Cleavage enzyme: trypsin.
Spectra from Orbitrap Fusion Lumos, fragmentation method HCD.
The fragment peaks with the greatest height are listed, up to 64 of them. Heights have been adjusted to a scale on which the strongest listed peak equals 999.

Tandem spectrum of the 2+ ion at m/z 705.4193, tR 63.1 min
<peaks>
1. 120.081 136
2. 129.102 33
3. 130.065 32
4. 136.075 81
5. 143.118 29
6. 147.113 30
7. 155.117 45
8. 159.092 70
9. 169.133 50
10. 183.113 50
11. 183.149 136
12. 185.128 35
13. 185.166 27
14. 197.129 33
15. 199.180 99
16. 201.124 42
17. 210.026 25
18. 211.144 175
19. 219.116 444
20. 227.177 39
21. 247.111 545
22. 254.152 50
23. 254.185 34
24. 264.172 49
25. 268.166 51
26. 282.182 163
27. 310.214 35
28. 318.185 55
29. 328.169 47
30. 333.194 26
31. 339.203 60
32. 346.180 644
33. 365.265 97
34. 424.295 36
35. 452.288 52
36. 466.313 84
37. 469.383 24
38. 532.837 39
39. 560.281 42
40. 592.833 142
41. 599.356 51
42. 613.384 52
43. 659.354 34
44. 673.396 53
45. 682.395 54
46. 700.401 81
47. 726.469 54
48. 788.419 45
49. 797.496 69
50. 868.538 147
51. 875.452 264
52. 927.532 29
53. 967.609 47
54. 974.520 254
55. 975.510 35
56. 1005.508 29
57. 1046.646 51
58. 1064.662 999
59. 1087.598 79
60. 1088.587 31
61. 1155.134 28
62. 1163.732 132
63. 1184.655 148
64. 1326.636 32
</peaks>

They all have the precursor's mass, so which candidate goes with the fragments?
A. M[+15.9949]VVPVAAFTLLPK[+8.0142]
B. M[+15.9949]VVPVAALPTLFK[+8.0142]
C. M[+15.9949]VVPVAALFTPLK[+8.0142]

C: M[+15.9949]VVPVAALFTPLK[+8.0142]. For the b and y ions, the match counts are 10 for A, 10 for B and 12 for C.

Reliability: 0.99
Matched peaks: 120.081: immonium F, 169.133: VP-CO internal, 183.113: b2-CH4SO, 183.149: PL-CO internal, 185.128: AL internal, 197.129: VP internal, 211.144: PL internal, 219.116: a2, 247.111: b2, 268.166: PVA internal, 282.182: b3-CH4SO, 318.185: a3, 328.169: b3-H2O, 339.203: PVAA internal, 346.180: b3, 365.265: y3, 452.288: PVAAL internal, 466.313: y4, 532.837: y10^2, 599.356: PVAALF internal, 613.384: y5, 726.469: y6, 797.496: y7, 868.538: y8, 967.609: y9, 1046.646: y10-H2O, 1064.662: y10, 1163.732: y11